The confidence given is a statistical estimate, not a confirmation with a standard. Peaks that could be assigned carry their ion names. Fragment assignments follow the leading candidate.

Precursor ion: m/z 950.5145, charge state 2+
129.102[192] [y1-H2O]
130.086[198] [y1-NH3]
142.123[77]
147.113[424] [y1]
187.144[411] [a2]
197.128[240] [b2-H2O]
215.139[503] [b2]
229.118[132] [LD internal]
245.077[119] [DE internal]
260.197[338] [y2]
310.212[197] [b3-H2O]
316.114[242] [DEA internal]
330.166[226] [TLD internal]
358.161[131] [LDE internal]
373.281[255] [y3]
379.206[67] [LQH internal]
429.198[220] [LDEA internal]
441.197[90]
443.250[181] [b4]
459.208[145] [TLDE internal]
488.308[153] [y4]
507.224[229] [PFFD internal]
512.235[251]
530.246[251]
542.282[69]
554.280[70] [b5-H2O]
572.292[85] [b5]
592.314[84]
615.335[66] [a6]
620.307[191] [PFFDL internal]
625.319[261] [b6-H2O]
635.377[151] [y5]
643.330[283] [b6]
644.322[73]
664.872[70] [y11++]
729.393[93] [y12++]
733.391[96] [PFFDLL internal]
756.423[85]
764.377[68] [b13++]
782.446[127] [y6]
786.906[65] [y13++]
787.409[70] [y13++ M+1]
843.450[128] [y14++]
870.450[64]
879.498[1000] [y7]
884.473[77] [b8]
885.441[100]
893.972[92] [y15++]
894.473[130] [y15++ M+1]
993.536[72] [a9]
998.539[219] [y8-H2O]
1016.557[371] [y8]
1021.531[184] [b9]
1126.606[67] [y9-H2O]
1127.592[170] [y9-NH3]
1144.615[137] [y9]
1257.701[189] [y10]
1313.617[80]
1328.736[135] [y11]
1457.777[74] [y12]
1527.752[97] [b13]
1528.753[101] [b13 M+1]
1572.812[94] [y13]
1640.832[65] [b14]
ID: ITLDEALQHPFFDLLK
Est. probability: 99%
Molecular formula: C90H138N20O25; Calculated monoisotopic mass: 1899.0142 Da; Precursor error: +0.1 ppm; Intensity explained: 89%; Backbone bonds with an ion: 15 of 15; Order not shown by the fragments: none

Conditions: Conditions of this sample: run type: standard. Precursors were fragmented using HCD. These are synthetic peptides, not a digest.